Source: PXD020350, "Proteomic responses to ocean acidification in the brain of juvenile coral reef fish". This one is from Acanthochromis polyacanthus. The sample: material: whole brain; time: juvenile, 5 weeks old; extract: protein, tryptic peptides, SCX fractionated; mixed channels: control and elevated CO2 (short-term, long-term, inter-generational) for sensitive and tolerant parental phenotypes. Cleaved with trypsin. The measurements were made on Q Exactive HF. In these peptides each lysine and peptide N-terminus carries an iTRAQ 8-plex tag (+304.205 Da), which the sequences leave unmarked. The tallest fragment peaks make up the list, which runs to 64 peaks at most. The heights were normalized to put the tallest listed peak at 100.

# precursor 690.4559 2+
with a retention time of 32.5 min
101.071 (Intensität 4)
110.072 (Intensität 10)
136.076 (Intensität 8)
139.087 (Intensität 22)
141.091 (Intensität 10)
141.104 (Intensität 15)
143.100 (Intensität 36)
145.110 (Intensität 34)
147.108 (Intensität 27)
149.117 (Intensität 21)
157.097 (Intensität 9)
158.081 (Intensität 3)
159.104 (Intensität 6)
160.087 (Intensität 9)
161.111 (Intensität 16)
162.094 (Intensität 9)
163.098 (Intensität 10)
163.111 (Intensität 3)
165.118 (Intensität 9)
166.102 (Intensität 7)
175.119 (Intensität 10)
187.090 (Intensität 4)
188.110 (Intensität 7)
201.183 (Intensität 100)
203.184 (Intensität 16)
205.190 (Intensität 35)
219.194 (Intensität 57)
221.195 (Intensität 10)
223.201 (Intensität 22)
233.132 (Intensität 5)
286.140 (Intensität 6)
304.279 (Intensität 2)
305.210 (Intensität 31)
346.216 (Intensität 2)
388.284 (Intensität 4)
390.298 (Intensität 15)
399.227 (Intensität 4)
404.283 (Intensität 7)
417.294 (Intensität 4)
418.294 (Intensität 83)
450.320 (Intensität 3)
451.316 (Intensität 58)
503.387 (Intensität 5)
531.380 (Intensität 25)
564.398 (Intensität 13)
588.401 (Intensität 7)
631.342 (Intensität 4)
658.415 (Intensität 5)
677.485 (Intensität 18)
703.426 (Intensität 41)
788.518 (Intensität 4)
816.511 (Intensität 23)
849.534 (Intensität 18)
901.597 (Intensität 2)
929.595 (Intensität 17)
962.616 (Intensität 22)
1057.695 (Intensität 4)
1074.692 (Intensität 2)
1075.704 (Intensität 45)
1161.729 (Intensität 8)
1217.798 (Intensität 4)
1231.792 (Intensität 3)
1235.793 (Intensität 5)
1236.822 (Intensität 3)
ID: LLGDLIK
Match probability: 99%
Modifications: only the fixed ones | Elemental formula: C50[13C]14H114N14[15N]2O16 | Calculated monoisotopic mass: 1378.9009 Da | Precursor error: -2.7 ppm | Matched intensity: 38% | Bonds covered: 6 of 6 | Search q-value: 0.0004 | Precursor neutral mass: 1378.897 Da | Order not shown by the fragments: none
Ion assignments: internal-LGD at 286.140, intact tag at 305.210, a1 at 390.298, b1 at 418.294, y1 at 451.316, a2 at 503.387, b2 at 531.380, y2 at 564.398, b3 at 588.401, y3 at 677.485, b4 at 703.426, a5 at 788.518, b5 at 816.511, y5 at 849.534, a6 at 901.597, b6 at 929.595, y6 at 962.616